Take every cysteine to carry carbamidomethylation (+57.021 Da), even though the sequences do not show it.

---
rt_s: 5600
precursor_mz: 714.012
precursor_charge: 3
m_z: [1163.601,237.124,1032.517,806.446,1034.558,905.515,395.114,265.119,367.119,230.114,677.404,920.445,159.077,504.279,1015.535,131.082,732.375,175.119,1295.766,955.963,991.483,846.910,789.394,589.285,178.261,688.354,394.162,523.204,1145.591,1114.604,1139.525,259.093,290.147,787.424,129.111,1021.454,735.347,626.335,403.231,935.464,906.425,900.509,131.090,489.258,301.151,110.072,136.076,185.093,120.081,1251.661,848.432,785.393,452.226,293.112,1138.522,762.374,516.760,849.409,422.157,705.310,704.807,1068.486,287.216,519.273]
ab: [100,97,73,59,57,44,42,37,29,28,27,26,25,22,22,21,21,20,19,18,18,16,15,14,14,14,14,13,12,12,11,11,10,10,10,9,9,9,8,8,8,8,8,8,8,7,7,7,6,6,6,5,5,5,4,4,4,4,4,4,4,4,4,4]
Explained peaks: 175.119 y1 +R; 452.226 y3 +NY; 589.285 y4 +H; 688.354 y5 +V; 787.424 y6 +V; 900.509 y7 +I; 1015.535 y8 +D; 1114.604 y9 +V; 1251.661 y10 +H; 626.335 y10(2+); 732.375 y12(2+) +PD; 789.394 y13(2+) +N; 846.910 y14(2+) +D; 920.445 y15(2+) +F; 955.963 y16(2+) +A; 991.483 y17(2+) +A; 159.077 b2 +SA; 230.114 b3 +A; 301.151 b4 +A; 131.082 a2; 110.072 H immonium; 120.081 F immonium; 136.076 Y immonium
Matches: {"SAAAFDNPDHVDIVVHNYR": "high, 99%"}
Modifications: none; Molecular formula: C94H138N28O30; Matched intensity: 29%; Bond coverage: 15 of 18; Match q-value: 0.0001; Protein: Probable epoxide hydrolase protein (RHE_CH02414, Q2K7J4); Species: Rhizobium etli; Neutral mass: 2139.014 Da; Residues the ladder does not order: S1-A2, P8-D9, N17-Y18

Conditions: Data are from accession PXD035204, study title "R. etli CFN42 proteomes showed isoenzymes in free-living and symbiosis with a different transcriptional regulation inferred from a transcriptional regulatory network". The sample was taken from Rhizobium etli CFN 42. Enzyme: trypsin. Instrument and fragmentation method: LTQ, HCD.